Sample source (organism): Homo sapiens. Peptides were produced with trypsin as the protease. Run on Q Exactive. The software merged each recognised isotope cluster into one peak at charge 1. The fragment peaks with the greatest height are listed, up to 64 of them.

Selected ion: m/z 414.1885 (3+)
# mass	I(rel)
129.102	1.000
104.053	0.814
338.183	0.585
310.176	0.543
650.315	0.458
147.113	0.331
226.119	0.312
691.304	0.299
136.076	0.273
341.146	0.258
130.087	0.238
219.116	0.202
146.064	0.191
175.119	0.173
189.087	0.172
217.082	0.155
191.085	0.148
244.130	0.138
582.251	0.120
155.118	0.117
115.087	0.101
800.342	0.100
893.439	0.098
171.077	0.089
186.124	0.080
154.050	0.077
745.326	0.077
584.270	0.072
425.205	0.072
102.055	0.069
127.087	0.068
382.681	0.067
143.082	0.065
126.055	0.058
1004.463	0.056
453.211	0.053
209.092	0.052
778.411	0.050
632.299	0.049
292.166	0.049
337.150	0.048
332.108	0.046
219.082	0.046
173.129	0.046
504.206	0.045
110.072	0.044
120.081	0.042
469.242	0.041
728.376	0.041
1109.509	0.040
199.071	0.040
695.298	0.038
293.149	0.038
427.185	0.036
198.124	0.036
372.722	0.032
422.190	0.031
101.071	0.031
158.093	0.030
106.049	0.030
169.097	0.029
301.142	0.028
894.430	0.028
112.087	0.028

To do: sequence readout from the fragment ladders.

At charge 3+, a precursor m/z of 414.1885 gives a neutral mass of 1239.544 Da.

y ladder (C-terminus first), start = water + proton (19.018):
y1 147.113: +128.095 = K
y2 310.176: +163.063 = Y
y3 425.205: +115.029 = D
y5 650.315: +225.110 = a gap that could be P + Q
y6 778.411: +128.096 = K
y7 893.439: +115.028 = D
y9 1109.509: +216.070 = a gap that could be D + T, or E + S
MH+ - last y ion: 131.04 = M

Together the steps give M(216.070 Da)DK(225.110 Da)DYK, with each open stretch written as its mass.

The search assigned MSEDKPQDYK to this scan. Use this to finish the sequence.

216.070 = SE (calculated 216.075)
225.110 = PQ (calculated 225.111)
Whole peptide: calculated 1239.544 Da, measured 1239.544.

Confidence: 0.99
Explained peaks: 101.071 is immonium Q, 102.055 is immonium E, 104.053 is immonium M, 129.102 is y1-H2O, 130.087 is y1-NH3, 136.076 is immonium Y, 147.113 is y1, 191.085 is a2, 219.082 is b2, 292.166 is y2-H2O, 293.149 is y2-NH3, 310.176 is y2, 332.108 is int SED, 341.146 is int PQD, 425.205 is y3, 469.242 is int DKPQ, 504.206 is int PQDY, 632.299 is y5-H2O, 650.315 is y5, 778.411 is y6, 893.439 is y7, 1004.463 is y8-H2O, 1109.509 is y9